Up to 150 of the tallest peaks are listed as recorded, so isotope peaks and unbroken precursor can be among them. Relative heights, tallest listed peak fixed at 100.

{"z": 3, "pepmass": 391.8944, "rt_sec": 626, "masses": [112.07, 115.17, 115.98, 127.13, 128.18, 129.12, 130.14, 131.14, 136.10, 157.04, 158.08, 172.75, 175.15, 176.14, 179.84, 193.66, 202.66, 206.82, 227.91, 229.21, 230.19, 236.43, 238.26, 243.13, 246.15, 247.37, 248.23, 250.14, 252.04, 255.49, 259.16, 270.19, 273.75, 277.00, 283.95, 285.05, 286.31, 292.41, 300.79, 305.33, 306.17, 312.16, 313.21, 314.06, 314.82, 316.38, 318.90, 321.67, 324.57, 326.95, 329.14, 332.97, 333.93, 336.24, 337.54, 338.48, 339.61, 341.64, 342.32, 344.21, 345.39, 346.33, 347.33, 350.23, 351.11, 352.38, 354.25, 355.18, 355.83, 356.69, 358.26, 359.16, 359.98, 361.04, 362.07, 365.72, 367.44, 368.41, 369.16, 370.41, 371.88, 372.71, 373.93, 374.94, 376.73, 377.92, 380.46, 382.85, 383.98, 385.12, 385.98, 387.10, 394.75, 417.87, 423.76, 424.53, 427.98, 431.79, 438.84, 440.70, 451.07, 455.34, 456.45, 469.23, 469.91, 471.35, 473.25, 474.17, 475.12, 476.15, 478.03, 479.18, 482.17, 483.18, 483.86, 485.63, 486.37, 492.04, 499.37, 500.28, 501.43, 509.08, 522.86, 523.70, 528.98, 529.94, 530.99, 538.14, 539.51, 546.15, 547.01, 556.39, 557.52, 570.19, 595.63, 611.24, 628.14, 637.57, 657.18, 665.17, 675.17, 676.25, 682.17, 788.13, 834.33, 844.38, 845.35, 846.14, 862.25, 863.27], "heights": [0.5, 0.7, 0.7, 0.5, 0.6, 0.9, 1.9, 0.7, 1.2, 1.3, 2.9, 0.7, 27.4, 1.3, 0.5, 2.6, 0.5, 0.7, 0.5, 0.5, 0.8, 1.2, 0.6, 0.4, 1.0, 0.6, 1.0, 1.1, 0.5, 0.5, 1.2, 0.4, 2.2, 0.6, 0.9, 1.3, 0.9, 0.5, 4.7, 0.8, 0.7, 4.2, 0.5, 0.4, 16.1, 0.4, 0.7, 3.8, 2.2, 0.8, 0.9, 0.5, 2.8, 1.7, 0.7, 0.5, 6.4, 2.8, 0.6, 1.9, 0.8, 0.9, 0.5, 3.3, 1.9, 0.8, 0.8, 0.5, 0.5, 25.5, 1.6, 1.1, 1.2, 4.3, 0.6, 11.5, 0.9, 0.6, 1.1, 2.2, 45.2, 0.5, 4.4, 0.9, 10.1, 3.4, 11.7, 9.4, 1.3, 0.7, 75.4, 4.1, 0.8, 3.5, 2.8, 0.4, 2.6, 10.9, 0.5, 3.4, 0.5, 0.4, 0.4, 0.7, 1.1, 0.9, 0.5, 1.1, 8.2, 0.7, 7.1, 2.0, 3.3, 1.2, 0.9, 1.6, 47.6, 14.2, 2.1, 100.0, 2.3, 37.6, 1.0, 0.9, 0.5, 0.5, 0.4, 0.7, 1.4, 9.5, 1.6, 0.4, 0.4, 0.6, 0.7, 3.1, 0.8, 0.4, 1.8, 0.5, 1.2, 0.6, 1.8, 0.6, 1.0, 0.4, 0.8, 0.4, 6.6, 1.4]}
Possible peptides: {"[TMT6plex]-RLEAYHR": "99%"}
Calculated mass: 1172.6617 Da; Precursor mass error: -0.3 ppm; Bond coverage: 6 of 6; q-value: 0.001; Neutral mass: 1172.661 Da; Stretches of unproven order: none
Peaks accounted for:
mz,ion
175.15,y1 +R
312.16,y2 +H
475.12,y3 +Y
546.15,y4 +A
273.75,y4^2
193.66,b1^2 +[TMT6plex]-R
499.37,b2 +L
314.82,b3^2 +E
350.23,b4^2 +A
862.25,b5 +Y
431.79,b5^2
500.28,b6^2 +H
158.08,y1-NH3
482.17,b2-NH3
611.24,b3-NH3
476.15,y3 M+1
483.18,b2-NH3 M+1
547.01,y4 M+1
863.27,b5 M+1

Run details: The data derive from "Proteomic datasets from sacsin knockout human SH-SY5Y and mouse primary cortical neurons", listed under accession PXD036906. Species: Mus musculus. The digestion used trypsin. Fragmentation was carried out by CID. Fragment tolerance: 0.5 m/z.